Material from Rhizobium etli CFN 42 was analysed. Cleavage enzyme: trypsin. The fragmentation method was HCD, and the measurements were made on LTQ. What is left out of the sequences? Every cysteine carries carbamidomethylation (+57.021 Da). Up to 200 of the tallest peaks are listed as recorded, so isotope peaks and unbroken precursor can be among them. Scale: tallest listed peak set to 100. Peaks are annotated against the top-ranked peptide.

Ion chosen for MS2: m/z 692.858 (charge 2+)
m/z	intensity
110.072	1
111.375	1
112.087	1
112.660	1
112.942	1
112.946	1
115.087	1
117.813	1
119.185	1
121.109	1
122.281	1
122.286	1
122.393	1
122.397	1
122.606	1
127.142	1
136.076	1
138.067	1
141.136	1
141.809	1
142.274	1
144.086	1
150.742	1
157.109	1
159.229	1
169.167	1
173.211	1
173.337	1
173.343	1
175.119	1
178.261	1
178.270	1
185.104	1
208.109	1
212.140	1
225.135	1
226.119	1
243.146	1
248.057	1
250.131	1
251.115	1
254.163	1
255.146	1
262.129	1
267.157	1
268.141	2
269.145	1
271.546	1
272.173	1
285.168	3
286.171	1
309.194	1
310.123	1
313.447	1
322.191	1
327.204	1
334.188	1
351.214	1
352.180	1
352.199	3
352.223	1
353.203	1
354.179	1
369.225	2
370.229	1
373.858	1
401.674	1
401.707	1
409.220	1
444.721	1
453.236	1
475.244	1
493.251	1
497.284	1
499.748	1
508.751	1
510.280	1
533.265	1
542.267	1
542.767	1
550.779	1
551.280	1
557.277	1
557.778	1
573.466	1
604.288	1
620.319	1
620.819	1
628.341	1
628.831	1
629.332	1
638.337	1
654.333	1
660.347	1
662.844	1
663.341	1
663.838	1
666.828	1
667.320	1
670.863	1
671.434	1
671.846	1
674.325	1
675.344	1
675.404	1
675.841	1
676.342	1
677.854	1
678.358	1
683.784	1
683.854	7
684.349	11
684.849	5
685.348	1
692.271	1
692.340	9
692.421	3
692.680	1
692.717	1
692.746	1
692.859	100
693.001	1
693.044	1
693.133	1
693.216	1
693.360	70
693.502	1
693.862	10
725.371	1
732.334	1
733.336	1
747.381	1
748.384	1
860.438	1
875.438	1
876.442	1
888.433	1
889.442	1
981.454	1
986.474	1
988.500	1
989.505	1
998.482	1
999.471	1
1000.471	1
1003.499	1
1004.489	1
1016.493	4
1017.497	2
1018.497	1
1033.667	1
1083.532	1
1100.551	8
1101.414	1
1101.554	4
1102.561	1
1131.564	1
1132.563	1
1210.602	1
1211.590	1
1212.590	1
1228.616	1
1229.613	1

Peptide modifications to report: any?
None to report.

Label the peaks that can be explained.
y1+ +R	175.119
y2+ +P	272.173
y3+ +P	369.225
y4+ +Q	497.284
y5+ +Y	660.347
y6+ +S	747.381
y7+ +Q	875.438
y8+ +Q	1003.499
y9+ +P	1100.551
y9++	550.779
y10++ +R	628.831
b2+ +QR	285.168
b4+ +PQ	510.280
b5+ +Q	638.337
b6+ +S	725.371
b7+ +Y	888.433
b7++	444.721
b8+ +Q	1016.493
b8++	508.751
b9++ +P	557.277
b10+ +P	1210.602
y1-H2O+	157.109
y2-H2O+	254.163
y2-NH3+	255.146
y3-H2O+	351.214
y3-NH3+	352.199
y8-NH3+	986.474
y9-NH3+	1083.532
y9-NH3++	542.267
b2-H2O+	267.157
b2-NH3+	268.141
b4-NH3+	493.251
b8-H2O+	998.482
b8-NH3+	999.471
b8-H2O++	499.748
a7+	860.438
a8+	988.500
parent-H2O++	683.854
parent-NH3++	684.349
parent++	692.859
PQ internal	226.119
PQQ internal	354.179
PQQSYQ internal	732.334
immonium R-NH3	112.087
immonium Y	136.076
b2-NH3+ 13C	269.145
b2+ 13C	286.171
y3-NH3+ 13C	353.203
y3+ 13C	370.229
y9-NH3++ 13C	542.767
y9++ 13C	551.280
b9++ 13C	557.778
parent-NH3++ 13C	684.849
parent-NH3++ 13C2	685.348
PQQSYQ internal 13C	733.336
y6+ 13C	748.384
y7+ 13C	876.442
b7+ 13C	889.442
a8+ 13C	989.505
b8-NH3+ 13C	1000.471
b8+ 13C	1017.497
b8+ 13C2	1018.497
y9+ 13C	1101.554
y9+ 13C2	1102.561

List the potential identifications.
* QRPQQSYQPPR 0.99